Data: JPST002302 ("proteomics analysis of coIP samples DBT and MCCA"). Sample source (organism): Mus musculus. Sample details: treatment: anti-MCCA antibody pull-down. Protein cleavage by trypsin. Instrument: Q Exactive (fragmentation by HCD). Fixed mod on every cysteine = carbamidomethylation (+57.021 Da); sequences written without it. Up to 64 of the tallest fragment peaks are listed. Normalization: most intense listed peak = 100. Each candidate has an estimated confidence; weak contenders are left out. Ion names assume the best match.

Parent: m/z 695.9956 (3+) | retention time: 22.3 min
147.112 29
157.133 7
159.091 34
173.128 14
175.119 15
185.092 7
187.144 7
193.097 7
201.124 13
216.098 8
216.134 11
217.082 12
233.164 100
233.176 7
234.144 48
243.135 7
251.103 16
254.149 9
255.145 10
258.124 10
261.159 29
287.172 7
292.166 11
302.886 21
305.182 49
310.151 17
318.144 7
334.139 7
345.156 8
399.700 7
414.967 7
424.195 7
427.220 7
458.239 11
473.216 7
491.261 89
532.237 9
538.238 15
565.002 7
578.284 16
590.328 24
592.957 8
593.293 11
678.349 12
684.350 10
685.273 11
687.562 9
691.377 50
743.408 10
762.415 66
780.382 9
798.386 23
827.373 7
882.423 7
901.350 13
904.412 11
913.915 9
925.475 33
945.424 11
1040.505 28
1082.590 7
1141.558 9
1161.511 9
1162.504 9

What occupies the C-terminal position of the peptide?
Lysine, written K.

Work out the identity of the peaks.
147.11 y1, 234.14 y2, 305.18 y3, 491.26 y4, 590.33 y5, 691.38 y6, 762.42 y7, 925.48 y8, 1040.51 y9, 1141.56 y10, 827.37 y14++, 261.16 b2, 684.35 b6, 798.39 b7, 399.70 b7++, 945.42 b8, 473.22 b8++, 1161.51 b10, 216.13 y2-H2O, 287.17 y3-H2O, 904.41 y16-H2O++, 780.38 b7-H2O, 233.16 a2, 173.13 int(TV-CO), 201.12 int(TV), 217.08 int(TN[Deamidated]), 258.12 int(WA), 310.15 int(TAH), 345.16 int(WAS), 424.20 int(TAHN), 458.24 int(ATVW), 159.09 imm W

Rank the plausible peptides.
LFTAHNNM[Oxidation]TN[Deamidated]YATVWASK
Chance of being right: 0.99
Could also be: n/a

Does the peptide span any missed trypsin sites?
None present.

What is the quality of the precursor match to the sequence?
The calculated m/z is 695.9948, so the error is +1.1 ppm.